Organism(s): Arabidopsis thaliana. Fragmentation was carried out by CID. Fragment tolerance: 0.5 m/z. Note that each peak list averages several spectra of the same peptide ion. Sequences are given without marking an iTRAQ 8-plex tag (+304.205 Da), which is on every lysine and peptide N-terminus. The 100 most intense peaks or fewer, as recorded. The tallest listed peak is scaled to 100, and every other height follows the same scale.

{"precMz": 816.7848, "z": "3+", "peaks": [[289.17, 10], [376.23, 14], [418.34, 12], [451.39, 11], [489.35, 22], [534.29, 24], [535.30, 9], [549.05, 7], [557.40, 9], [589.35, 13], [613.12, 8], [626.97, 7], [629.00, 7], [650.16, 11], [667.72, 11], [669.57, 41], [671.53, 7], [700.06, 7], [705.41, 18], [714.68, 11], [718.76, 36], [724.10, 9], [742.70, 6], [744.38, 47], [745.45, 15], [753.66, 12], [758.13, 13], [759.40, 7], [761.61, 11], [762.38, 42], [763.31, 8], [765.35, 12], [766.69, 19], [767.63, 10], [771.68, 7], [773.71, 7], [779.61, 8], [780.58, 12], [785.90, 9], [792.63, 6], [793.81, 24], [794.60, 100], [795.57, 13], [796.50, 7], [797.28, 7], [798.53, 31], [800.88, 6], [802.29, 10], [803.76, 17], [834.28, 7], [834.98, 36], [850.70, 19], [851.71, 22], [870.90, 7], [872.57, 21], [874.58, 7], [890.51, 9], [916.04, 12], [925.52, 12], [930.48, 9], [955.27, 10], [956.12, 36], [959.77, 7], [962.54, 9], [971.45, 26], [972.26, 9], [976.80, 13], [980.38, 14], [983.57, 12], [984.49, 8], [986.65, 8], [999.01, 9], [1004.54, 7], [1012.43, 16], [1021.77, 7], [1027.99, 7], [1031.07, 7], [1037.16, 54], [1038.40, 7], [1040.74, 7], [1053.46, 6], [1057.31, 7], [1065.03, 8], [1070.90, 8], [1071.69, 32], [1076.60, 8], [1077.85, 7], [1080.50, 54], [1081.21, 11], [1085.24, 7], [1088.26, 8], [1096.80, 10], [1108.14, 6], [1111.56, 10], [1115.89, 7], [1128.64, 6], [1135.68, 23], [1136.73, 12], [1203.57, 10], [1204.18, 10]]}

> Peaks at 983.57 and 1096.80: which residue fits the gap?
Observed 113.23, residue mass 113.08, matched to leucine or isoleucine (L/I).

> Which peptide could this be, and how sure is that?
GQVPTPVLQIVSYGSEISNR
P(correct): 99%
Could also be: -

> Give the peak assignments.
289.17 is y2; 376.23 is y3; 489.35 is y4; 589.35 is b3; 669.57 is b10++; 705.41 is y6; 718.76 is b11++; 744.38 is y7-H2O; 745.45 is y7-H2O isotope; 753.66 is b12-H2O++; 762.38 is y7; 763.31 is y7 isotope; 834.98 is b13-H2O++; 872.57 is b14++; 916.04 is b15++; 925.52 is y8; 930.48 is y17++; 980.38 is y18++ or b16++; 983.57 is b7; 984.49 is b7 isotope; 1012.43 is y9; 1037.16 is b17++; 1071.69 is b18-H2O++; 1080.50 is b18++; 1096.80 is b8; 1111.56 is y10; 1128.64 is b19-H2O++